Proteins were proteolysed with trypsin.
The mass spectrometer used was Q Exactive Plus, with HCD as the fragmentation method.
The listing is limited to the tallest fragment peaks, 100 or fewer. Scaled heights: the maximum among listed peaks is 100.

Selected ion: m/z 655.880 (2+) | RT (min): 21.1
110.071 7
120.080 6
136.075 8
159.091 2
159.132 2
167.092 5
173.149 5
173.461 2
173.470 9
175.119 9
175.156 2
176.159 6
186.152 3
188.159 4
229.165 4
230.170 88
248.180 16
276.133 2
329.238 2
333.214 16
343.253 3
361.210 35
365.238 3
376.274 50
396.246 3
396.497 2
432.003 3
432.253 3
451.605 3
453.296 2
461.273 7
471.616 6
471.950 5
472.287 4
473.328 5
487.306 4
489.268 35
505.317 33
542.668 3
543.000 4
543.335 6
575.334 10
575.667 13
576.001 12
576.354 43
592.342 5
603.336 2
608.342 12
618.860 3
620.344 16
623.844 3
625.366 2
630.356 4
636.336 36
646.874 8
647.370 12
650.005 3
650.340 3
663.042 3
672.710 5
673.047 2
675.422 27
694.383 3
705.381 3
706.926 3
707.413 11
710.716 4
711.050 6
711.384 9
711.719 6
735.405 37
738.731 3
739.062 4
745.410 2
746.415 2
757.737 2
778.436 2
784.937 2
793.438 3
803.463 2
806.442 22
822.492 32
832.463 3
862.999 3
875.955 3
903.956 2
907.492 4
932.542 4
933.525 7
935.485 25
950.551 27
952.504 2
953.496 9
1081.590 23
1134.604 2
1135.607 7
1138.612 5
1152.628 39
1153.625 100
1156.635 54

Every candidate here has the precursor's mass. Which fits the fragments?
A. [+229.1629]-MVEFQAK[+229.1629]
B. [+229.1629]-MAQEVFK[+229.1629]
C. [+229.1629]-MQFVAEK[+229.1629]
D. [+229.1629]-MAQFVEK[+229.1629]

C ([+229.1629]-MQFVAEK[+229.1629]). Matches among the b and y ions: 4 for A, 5 for B, 12 for C and 7 for D.

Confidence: confident
Interpreted peaks:
376.27: y1
505.32: y2
576.35: y3
675.42: y4
822.49: y5
950.55: y6
361.21: b1
489.27: b2
636.34: b3
735.41: b4
806.44: b5
935.49: b6
487.31: y2-H2O
932.54: y6-H2O
933.53: y6-NH3
333.21: a1
461.27: a2
608.34: a3
707.41: a4
907.49: a6
646.87: prec-H2O(2+)
647.37: prec-NH3(2+)
276.13: int(QF)
120.08: Imm-F
230.17: cleaved tag